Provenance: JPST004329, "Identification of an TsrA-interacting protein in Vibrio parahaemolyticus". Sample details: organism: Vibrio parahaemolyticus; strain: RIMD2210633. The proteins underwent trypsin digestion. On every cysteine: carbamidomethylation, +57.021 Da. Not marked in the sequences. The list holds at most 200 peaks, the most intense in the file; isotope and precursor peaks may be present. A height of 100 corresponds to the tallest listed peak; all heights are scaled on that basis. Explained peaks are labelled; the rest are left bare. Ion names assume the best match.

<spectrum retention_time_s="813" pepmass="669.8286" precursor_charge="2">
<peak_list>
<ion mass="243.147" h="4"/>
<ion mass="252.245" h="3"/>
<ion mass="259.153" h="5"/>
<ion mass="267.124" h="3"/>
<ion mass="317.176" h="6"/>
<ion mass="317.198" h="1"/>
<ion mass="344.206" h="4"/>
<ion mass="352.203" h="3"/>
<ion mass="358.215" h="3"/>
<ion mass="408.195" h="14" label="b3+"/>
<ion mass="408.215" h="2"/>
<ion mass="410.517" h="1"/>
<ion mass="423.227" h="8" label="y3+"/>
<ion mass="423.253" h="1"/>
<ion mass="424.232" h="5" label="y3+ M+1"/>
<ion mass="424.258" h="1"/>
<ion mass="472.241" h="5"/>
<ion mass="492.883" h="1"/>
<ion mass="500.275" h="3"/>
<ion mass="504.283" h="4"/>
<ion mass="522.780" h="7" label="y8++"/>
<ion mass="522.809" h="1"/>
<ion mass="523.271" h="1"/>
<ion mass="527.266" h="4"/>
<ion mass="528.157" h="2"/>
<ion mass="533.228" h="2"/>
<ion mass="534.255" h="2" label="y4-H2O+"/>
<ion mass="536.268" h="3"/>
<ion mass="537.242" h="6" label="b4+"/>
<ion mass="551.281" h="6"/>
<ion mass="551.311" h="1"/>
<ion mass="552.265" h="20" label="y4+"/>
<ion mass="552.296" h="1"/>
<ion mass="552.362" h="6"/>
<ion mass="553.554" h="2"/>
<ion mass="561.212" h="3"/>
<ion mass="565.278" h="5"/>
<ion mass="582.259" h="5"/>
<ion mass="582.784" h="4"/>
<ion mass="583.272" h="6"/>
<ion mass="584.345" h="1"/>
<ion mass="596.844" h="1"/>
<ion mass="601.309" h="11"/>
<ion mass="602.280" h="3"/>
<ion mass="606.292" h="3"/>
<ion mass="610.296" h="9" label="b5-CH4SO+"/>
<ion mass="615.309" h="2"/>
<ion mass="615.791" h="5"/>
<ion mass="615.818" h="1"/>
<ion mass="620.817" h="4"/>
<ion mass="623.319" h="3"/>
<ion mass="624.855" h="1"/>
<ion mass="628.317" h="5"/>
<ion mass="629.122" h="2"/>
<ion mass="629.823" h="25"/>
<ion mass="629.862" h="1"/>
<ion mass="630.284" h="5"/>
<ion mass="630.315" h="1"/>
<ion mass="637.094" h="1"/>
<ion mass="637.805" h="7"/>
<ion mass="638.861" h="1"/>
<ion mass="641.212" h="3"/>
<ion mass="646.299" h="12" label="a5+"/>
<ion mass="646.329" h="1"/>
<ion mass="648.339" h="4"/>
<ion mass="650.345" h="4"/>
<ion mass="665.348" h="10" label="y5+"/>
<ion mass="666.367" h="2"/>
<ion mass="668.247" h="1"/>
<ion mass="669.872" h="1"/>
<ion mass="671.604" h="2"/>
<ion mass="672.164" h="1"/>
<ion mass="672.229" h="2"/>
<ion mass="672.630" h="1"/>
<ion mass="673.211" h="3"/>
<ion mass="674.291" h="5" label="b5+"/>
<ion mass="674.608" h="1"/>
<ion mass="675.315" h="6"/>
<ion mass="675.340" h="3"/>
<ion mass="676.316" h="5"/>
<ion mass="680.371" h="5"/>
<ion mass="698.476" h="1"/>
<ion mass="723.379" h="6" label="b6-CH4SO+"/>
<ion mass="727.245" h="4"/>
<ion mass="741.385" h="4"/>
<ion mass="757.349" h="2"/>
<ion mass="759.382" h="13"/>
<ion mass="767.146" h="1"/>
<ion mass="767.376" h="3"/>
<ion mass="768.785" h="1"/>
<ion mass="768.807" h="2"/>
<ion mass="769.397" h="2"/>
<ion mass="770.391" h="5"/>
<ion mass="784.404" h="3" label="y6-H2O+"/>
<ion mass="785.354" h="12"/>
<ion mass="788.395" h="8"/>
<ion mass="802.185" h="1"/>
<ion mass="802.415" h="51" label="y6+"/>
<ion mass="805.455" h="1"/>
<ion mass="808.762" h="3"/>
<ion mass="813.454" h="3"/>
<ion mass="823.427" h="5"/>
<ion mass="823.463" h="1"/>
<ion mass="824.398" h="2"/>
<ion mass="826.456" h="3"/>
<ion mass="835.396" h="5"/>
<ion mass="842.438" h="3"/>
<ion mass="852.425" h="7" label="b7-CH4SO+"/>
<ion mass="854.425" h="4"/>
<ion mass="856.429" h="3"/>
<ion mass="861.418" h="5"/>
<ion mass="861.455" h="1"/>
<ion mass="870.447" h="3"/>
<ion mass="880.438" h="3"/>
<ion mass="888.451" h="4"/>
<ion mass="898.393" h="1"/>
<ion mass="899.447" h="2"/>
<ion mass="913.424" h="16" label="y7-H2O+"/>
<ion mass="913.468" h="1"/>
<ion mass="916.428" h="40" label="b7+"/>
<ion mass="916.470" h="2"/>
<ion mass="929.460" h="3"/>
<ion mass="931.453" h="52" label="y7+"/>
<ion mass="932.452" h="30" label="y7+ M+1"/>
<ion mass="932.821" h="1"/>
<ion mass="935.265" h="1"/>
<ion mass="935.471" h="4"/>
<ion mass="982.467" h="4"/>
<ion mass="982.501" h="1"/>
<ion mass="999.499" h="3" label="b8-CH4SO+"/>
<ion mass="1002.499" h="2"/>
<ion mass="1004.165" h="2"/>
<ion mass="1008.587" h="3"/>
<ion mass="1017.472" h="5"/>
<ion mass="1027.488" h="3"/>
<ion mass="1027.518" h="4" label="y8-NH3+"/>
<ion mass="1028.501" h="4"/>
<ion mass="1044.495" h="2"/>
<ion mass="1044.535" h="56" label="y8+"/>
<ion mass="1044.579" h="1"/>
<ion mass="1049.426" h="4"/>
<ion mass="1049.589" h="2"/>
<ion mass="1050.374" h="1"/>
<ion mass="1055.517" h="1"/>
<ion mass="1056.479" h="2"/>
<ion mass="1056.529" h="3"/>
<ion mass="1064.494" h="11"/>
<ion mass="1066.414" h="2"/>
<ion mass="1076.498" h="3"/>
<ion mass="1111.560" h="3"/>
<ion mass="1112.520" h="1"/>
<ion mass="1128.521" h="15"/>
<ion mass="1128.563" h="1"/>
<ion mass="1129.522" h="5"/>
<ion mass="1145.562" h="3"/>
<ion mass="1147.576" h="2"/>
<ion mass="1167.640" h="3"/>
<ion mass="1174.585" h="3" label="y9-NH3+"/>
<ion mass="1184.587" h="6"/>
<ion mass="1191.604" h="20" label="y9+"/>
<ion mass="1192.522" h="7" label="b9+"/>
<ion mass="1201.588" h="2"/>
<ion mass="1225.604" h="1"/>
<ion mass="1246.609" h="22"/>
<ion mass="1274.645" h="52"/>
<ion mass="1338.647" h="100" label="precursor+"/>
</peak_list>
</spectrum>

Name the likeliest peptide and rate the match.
{"M[Oxidation]FIEHLEFEK": "very high"}

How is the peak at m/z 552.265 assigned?
m/z 552.265 is identified as y4+, representing the last 4 residues (EFEK), charge 1+.

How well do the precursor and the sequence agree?
Error in ppm: +7.5 (calculated m/z 669.8236).

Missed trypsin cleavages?
The peptide contains none.

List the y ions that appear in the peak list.
y3, y4, y5, y6, y7, y8 and y9.